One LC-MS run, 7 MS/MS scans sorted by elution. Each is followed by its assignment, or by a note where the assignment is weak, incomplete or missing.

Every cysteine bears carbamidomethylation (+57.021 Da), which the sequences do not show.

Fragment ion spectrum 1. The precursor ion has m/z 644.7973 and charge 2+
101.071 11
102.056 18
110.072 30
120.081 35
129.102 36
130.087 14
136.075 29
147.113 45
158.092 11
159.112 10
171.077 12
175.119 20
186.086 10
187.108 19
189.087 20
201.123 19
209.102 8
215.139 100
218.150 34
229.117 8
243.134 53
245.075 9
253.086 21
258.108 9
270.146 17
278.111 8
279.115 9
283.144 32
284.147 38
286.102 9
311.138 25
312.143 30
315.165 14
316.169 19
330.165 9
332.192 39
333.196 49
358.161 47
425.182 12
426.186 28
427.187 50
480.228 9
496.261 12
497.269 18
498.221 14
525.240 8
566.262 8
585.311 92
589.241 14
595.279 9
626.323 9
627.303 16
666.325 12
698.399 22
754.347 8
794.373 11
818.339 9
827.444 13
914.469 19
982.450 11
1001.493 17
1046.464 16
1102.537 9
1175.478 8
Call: IEDLTQHAQM(+15.99)S (medium)
Peaks accounted for:
101.071 11 immonium Q
102.056 18 immonium E
110.072 30 immonium H
120.081 35 ?
129.102 36 ?
130.087 14 ?
136.075 29 ?
147.113 45 ?
158.092 11 ?
159.112 10 ?
171.077 12 ?
175.119 20 ?
186.086 10 ?
187.108 19 ?
189.087 20 y2-CH4SO
201.123 19 ?
209.102 8 ?
215.139 100 a2
218.150 34 ?
229.117 8 ?
243.134 53 b2
245.075 9 ?
253.086 21 y2
258.108 9 ?
270.146 17 ?
278.111 8 ?
279.115 9 ?
283.144 32 ?
284.147 38 ?
286.102 9 ?
311.138 25 ?
312.143 30 ?
315.165 14 ?
316.169 19 ?
330.165 9 a3
332.192 39 ?
333.196 49 ?
358.161 47 b3
425.182 12 ?
426.186 28 ?
427.187 50 ?
480.228 9 ?
496.261 12 ?
497.269 18 ?
498.221 14 ?
525.240 8 y5-CH4SO
566.262 8 ?
585.311 92 ?
589.241 14 y5
595.279 9 ?
626.323 9 ?
627.303 16 ?
666.325 12 ?
698.399 22 ?
754.347 8 y7-CH4SO
794.373 11 ?
818.339 9 y7
827.444 13 ?
914.469 19 ?
982.450 11 ?
1001.493 17 ?
1046.464 16 y9
1102.537 9 ?
1175.478 8 ?

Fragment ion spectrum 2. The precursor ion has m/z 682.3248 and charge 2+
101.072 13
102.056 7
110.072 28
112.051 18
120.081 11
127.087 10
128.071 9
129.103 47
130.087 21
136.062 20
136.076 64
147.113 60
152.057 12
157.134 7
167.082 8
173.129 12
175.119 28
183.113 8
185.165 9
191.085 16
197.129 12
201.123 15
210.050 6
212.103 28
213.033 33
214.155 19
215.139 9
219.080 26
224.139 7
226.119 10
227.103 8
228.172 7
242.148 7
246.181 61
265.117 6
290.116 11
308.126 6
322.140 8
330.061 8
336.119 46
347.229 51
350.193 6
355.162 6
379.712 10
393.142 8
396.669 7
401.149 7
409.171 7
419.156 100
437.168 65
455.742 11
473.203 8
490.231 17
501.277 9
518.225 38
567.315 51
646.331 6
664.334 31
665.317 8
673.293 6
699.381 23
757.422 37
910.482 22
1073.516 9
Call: M(+15.99)AANSDPSGELVR as its M+1 isotope (very low)
Peaks accounted for:
101.072 13 ?
102.056 7 immonium E
110.072 28 ?
112.051 18 ?
120.081 11 ?
127.087 10 ?
128.071 9 ?
129.103 47 ?
130.087 21 ?
136.062 20 ?
136.076 64 ?
147.113 60 ?
152.057 12 ?
157.134 7 ?
167.082 8 ?
173.129 12 ?
175.119 28 y1
183.113 8 ?
185.165 9 ?
191.085 16 a2
197.129 12 ?
201.123 15 ?
210.050 6 ?
212.103 28 ?
213.033 33 ?
214.155 19 ?
215.139 9 ?
219.080 26 b2
224.139 7 ?
226.119 10 b3-CH4SO
227.103 8 ?
228.172 7 ?
242.148 7 ?
246.181 61 ?
265.117 6 ?
290.116 11 b3
308.126 6 ?
322.140 8 ?
330.061 8 ?
336.119 46 ?
347.229 51 ?
350.193 6 ?
355.162 6 ?
379.712 10 ?
393.142 8 ?
396.669 7 ?
401.149 7 ?
409.171 7 ?
419.156 100 ?
437.168 65 ?
455.742 11 ?
473.203 8 ?
490.231 17 ?
501.277 9 ?
518.225 38 ?
567.315 51 ?
646.331 6 ?
664.334 31 ?
665.317 8 ?
673.293 6 ?
699.381 23 ?
757.422 37 y7
910.482 22 ?
1073.516 9 y10

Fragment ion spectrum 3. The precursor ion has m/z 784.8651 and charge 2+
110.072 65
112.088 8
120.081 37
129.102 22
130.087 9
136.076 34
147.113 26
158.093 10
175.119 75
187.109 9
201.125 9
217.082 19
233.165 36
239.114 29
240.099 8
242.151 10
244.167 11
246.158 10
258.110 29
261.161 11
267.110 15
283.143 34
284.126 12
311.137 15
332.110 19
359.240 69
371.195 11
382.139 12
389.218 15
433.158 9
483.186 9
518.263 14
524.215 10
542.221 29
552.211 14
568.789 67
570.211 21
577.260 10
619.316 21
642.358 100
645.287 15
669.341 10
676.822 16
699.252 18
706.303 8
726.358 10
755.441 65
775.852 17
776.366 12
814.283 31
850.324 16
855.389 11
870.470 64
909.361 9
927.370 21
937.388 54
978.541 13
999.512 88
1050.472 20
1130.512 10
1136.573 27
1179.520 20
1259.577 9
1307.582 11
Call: TDDTHEDLPADIAR (high)
From protein: Calponin-like protein OV9M (clik-1, Q23050) | Protein positions: 354-367 | Peptide ends: one end was not made by the enzyme | Stretches of unproven order: T1-D2, P9-D11
Peaks accounted for:
110.072 65 immonium H
112.088 8 immonium R-NH3
120.081 37 ?
129.102 22 ?
130.087 9 ?
136.076 34 ?
147.113 26 ?
158.093 10 y1-NH3
175.119 75 y1
187.109 9 ?
201.125 9 ?
217.082 19 b2
233.165 36 ?
239.114 29 int. TH
240.099 8 ?
242.151 10 ?
244.167 11 ?
246.158 10 y2
258.110 29 ?
261.161 11 ?
267.110 15 int. HE
283.143 34 ?
284.126 12 int. PAD
311.137 15 ?
332.110 19 b3
359.240 69 y3
371.195 11 int. ADIA
382.139 12 int. HED
389.218 15 ?
433.158 9 b4
483.186 9 int. DTHE
518.263 14 ?
524.215 10 ?
542.221 29 a5
552.211 14 b5-H2O
568.789 67 y10^2+
570.211 21 b5
577.260 10 ?
619.316 21 y11^2+
642.358 100 y6
645.287 15 ?
669.341 10 ?
676.822 16 y12^2+
699.252 18 b6
706.303 8 ?
726.358 10 ?
755.441 65 y7
775.852 17 precursor-H2O^2+
776.366 12 ?
814.283 31 b7
850.324 16 ?
855.389 11 ?
870.470 64 y8
909.361 9 b8-H2O
927.370 21 b8
937.388 54 ?
978.541 13 ?
999.512 88 y9
1050.472 20 ?
1130.512 10 ?
1136.573 27 y10
1179.520 20 ?
1259.577 9 ?
1307.582 11 ?

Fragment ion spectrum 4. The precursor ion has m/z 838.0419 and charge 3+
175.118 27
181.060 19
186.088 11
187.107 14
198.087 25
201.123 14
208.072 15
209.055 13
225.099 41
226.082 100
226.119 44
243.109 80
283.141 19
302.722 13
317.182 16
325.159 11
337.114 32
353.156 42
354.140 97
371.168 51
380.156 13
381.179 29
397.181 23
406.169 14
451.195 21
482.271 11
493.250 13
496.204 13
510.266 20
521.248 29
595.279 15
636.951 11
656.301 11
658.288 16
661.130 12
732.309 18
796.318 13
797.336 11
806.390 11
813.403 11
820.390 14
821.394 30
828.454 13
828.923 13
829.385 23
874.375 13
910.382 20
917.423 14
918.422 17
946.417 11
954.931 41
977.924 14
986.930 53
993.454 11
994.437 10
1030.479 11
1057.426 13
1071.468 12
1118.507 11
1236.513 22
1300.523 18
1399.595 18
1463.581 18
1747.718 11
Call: QNQPAPQGNLYNEFNHYDSM(+15.99)K as its M+1 isotope (high)
From protein: SH2 domain-containing protein (C07E3.3, K8FDZ1) | Protein positions: 87-107 | Stretches of unproven order: Q1-N2, P4-A5, P6-Q7, N9-L10, N12-E13, H16-Y17, S19-K21
Peaks accounted for:
175.118 27 ?
181.060 19 ?
186.088 11 int. QG
187.107 14 ?
198.087 25 ?
201.123 14 ?
208.072 15 ?
209.055 13 ?
225.099 41 b2-H2O
226.082 100 b2-NH3
226.119 44 int. QP
243.109 80 b2
283.141 19 int. PQG
302.722 13 ?
317.182 16 y3-CH4SO
325.159 11 ?
337.114 32 ?
353.156 42 b3-H2O
354.140 97 b3-NH3
371.168 51 b3
380.156 13 ?
381.179 29 y3
397.181 23 int. PQGN
406.169 14 ?
451.195 21 b4-NH3
482.271 11 ?
493.250 13 ?
496.204 13 y4
510.266 20 int. PQGNL
521.248 29 b5-H2O
595.279 15 ?
636.951 11 ?
656.301 11 ?
658.288 16 ?
661.130 12 ?
732.309 18 y11^2+
796.318 13 y6
797.336 11 ?
806.390 11 ?
813.403 11 ?
820.390 14 ?
821.394 30 b8
828.454 13 ?
828.923 13 ?
829.385 23 ?
874.375 13 y14^2+
910.382 20 y7
917.423 14 b9-H2O
918.422 17 b9-NH3
946.417 11 ?
954.931 41 y16-CH4SO^2+
977.924 14 y16-H2O^2+
986.930 53 y16^2+
993.454 11 ?
994.437 10 ?
1030.479 11 ?
1057.426 13 y8
1071.468 12 ?
1118.507 11 ?
1236.513 22 ?
1300.523 18 y10
1399.595 18 y11-CH4SO
1463.581 18 y11
1747.718 11 y14

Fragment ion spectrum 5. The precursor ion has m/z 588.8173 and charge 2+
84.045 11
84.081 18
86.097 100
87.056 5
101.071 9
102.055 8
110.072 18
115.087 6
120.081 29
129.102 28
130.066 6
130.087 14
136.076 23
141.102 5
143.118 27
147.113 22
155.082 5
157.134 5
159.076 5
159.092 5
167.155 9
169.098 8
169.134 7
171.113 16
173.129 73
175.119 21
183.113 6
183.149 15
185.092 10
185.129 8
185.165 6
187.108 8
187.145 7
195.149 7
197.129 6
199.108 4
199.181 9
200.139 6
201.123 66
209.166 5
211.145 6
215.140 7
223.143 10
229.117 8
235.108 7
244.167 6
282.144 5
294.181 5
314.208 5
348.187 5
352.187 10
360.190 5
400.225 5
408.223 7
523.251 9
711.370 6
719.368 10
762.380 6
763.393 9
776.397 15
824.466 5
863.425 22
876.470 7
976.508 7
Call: SLLSGPVN(+0.98)NFK (fairly high); SLLSGPVNN(+0.98)FK (very low)
The fragments leave the site open.
From protein: Innexin-3 (inx-3, Q19746) | Protein positions: 316-326 | Stretches of unproven order: S1-L2, P6-V7
Peaks accounted for, taking the likeliest candidate:
84.045 11 ?
84.081 18 immonium K-NH3
86.097 100 immonium L/I
87.056 5 immonium N
101.071 9 ?
102.055 8 ?
110.072 18 ?
115.087 6 ?
120.081 29 immonium F
129.102 28 y1-H2O
130.066 6 ?
130.087 14 y1-NH3
136.076 23 ?
141.102 5 ?
143.118 27 ?
147.113 22 y1
155.082 5 int. GP
157.134 5 ?
159.076 5 ?
159.092 5 ?
167.155 9 ?
169.098 8 ?
169.134 7 int. PV-CO
171.113 16 ?
173.129 73 a2
175.119 21 ?
183.113 6 b2-H2O
183.149 15 ?
185.092 10 ?
185.129 8 ?
185.165 6 ?
187.108 8 ?
187.145 7 ?
195.149 7 ?
197.129 6 int. PV
199.108 4 ?
199.181 9 ?
200.139 6 ?
201.123 66 b2
209.166 5 ?
211.145 6 ?
215.140 7 ?
223.143 10 ?
229.117 8 ?
235.108 7 ?
244.167 6 ?
282.144 5 ?
294.181 5 y2
314.208 5 b3
348.187 5 ?
352.187 10 ?
360.190 5 y6^2+
400.225 5 ?
408.223 7 y3
523.251 9 y4
711.370 6 ?
719.368 10 y6
762.380 6 ?
763.393 9 ?
776.397 15 y7
824.466 5 ?
863.425 22 y8
876.470 7 ?
976.508 7 y9

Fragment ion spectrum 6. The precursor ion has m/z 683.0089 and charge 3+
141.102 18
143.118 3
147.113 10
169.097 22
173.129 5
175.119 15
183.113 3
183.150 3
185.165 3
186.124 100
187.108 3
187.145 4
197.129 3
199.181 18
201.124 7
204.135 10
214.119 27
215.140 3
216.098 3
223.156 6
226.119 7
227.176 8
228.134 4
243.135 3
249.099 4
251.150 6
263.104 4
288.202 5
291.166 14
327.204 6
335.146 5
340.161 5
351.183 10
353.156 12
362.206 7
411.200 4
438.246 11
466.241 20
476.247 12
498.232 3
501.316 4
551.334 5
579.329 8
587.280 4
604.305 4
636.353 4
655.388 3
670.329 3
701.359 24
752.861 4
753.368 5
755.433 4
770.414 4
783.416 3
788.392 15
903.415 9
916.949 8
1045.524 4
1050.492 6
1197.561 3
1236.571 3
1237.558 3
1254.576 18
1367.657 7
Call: NVLSQHIGFFDSPQNASGK as its M+1 isotope (high)
From protein: Multidrug resistance protein pgp-1 (pgp-1, P34712) | Protein positions: 836-854 | Stretches of unproven order: N1-V2, S4-Q5
Peaks accounted for:
141.102 18 ?
143.118 3 ?
147.113 10 y1
169.097 22 ?
173.129 5 int. LS-CO
175.119 15 ?
183.113 3 int. LS-H2O
183.150 3 ?
185.165 3 ?
186.124 100 a2
187.108 3 y2-NH3
187.145 4 ?
197.129 3 ?
199.181 18 ?
201.124 7 int. LS
204.135 10 y2
214.119 27 b2
215.140 3 ?
216.098 3 int. SQ
223.156 6 int. HI-CO
226.119 7 int. PQ
227.176 8 ?
228.134 4 ?
243.135 3 ?
249.099 4 ?
251.150 6 int. HI
263.104 4 int. FD
288.202 5 ?
291.166 14 y3
327.204 6 b3
335.146 5 int. SQH-H2O
340.161 5 int. PQN
351.183 10 y7^2+
353.156 12 int. SQH
362.206 7 y4
411.200 4 int. PQNA
438.246 11 ?
466.241 20 int. LSQH
476.247 12 y5
498.232 3 int. PQNAS
501.316 4 ?
551.334 5 ?
579.329 8 ?
587.280 4 y6-NH3
604.305 4 y6
636.353 4 ?
655.388 3 ?
670.329 3 ?
701.359 24 y7
752.861 4 y14^2+
753.368 5 y14^2+ iso1
755.433 4 ?
770.414 4 ?
783.416 3 ?
788.392 15 y8
903.415 9 y9
916.949 8 y17^2+
1045.524 4 ?
1050.492 6 y10
1197.561 3 y11
1236.571 3 y12-H2O
1237.558 3 y12-NH3
1254.576 18 y12
1367.657 7 y13

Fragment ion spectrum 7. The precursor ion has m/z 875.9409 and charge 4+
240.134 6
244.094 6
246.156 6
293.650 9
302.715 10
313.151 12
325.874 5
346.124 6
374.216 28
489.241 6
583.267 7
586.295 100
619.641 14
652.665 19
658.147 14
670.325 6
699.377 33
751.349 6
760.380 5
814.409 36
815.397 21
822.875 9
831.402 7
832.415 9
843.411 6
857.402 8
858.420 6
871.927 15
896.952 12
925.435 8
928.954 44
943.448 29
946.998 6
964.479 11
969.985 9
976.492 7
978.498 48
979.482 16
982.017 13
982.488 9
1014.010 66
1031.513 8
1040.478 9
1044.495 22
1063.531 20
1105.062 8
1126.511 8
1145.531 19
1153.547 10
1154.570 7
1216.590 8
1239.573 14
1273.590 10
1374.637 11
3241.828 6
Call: LVGVSHGM(+15.99)GADLPNHQLNVAVTGATTEDLPDQAR as its M+1 isotope (fairly high); LVGVSH(+15.99)GMGADLPNHQLNVAVTGATTEDLPDQAR as its M+1 isotope (very low)
The fragments leave the site open.
From protein: Lipase_GDSL domain-containing protein (CELE_F36A2.9, Q8I4J6) | Protein positions: 205-238 | Stretches of unproven order: L1-D11, P13-H15, A33-R34
Peaks accounted for, taking the likeliest candidate:
240.134 6 ?
244.094 6 int. DQ
246.156 6 y2
293.650 9 y5^2+
302.715 10 ?
313.151 12 ?
325.874 5 ?
346.124 6 int. TED
374.216 28 y3
489.241 6 y4
583.267 7 ?
586.295 100 y5
619.641 14 b18^3+
652.665 19 b19^3+
658.147 14 ?
670.325 6 ?
699.377 33 y6
751.349 6 b15^2+
760.380 5 ?
814.409 36 y7
815.397 21 b16^2+
822.875 9 ?
831.402 7 ?
832.415 9 ?
843.411 6 ?
857.402 8 ?
858.420 6 ?
871.927 15 b17^2+
896.952 12 ?
925.435 8 y8-H2O
928.954 44 b18^2+
943.448 29 y8
946.998 6 ?
964.479 11 ?
969.985 9 b19-NH3^2+
976.492 7 ?
978.498 48 b19^2+
979.482 16 ?
982.017 13 ?
982.488 9 ?
1014.010 66 b20^2+
1031.513 8 ?
1040.478 9 b11
1044.495 22 y9
1063.531 20 b21^2+
1105.062 8 b22-H2O^2+
1126.511 8 ?
1145.531 19 y10
1153.547 10 b12
1154.570 7 ?
1216.590 8 y11
1239.573 14 ?
1273.590 10 y12
1374.637 11 y13
3241.828 6 ?

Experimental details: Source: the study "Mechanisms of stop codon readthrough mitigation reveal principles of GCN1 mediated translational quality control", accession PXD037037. Species in the dataset: Caenorhabditis elegans and Homo sapiens. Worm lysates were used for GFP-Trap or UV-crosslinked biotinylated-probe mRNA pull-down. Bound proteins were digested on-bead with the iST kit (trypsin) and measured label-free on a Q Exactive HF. Proteins were proteolysed with trypsin. Run on Q Exactive HF, fragmented with HCD.